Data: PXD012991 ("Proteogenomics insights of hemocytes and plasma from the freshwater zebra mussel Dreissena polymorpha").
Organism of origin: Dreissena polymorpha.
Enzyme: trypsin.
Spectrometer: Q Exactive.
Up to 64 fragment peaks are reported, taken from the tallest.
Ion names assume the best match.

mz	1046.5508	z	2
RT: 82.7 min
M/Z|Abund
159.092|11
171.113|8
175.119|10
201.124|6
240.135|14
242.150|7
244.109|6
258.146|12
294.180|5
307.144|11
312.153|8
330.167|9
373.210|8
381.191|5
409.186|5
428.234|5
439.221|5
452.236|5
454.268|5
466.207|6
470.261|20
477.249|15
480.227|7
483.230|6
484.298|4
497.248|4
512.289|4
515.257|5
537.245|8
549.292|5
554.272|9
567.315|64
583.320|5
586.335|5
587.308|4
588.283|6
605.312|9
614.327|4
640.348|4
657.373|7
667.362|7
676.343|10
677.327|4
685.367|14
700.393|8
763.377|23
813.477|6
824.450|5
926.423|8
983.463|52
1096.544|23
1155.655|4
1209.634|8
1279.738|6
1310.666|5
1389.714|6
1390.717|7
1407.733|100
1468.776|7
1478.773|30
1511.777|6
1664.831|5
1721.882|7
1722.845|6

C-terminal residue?
Lysine (K).

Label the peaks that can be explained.
159.092 is immonium W; 171.113 is b2; 201.124 is internal LS; 240.135 is b3-H2O; 244.109 is internal GW; 258.146 is b3; 307.144 is y2; 477.249 is y4; 586.335 is a6; 588.283 is y5-NH3; 605.312 is y5; 614.327 is b6; 657.373 is a7; 667.362 is b7-H2O; 676.343 is y6; 685.367 is b7; 763.377 is y7; 926.423 is y8; 983.463 is y9; 1096.544 is y10; 1209.634 is y11; 1310.666 is y12; 1389.714 is y13-H2O; 1390.717 is y13-NH3; 1407.733 is y13; 1478.773 is y14; 1664.831 is y15; 1721.882 is y16

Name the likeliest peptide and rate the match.
GLSLGWAPTLIGYSAQGLC[Carbamidomethyl]K, high

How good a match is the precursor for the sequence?
Using the theoretical m/z of 1046.5484, one obtains an error of +2.3 ppm.